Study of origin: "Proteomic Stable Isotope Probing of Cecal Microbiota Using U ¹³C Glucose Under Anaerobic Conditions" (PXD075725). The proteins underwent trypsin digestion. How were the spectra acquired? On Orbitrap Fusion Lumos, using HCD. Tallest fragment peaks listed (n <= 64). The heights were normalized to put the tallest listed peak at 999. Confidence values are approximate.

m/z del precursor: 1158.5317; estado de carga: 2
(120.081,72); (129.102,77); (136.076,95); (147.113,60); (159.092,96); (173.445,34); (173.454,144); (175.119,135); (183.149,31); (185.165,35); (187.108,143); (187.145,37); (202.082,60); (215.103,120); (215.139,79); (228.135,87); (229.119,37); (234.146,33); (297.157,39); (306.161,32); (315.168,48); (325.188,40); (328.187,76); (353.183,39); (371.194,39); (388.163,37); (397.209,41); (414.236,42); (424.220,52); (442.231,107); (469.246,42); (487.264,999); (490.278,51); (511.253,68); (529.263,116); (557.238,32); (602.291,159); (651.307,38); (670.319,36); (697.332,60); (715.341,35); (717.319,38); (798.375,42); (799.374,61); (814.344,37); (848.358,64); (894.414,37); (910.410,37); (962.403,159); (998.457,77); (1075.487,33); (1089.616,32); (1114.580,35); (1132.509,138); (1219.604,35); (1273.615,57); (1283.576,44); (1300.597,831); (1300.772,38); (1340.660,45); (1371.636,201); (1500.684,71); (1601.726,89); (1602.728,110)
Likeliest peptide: DVLNSWTEAPAGLNMDDPSQR
Match confidence: confident, 99%
Lower-ranked matches: none
Calculated mass: 2315.0488 Da; Matched intensity: 75%; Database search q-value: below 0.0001; Order not shown by the fragments: D1-V2, P10-A11, P18-Q20
What each peak is: 159.092 (Imm-W), 175.119 (y1), 187.108 (a2), 202.082 (internal-NS), 215.103 (b2), 228.135 (internal-LN), 297.157 (internal-APAG), 315.168 (internal-LNS), 328.187 (b3), 388.163 (internal-NSW), 414.236 (a4), 424.220 (b4-H2O), 442.231 (b4), 487.264 (y4), 511.253 (b5-H2O), 529.263 (b5), 602.291 (y5), 697.332 (b6-H2O), 715.341 (b6), 717.319 (y6), 798.375 (b7-H2O), 848.358 (y7), 894.414 (y16^2), 962.403 (y8), 998.457 (b9-H2O), 1075.487 (y9), 1132.509 (y10), 1283.576 (y12-NH3), 1300.597 (y12), 1371.636 (y13), 1500.684 (y14), 1601.726 (y15), 1602.728 (y15 isotope)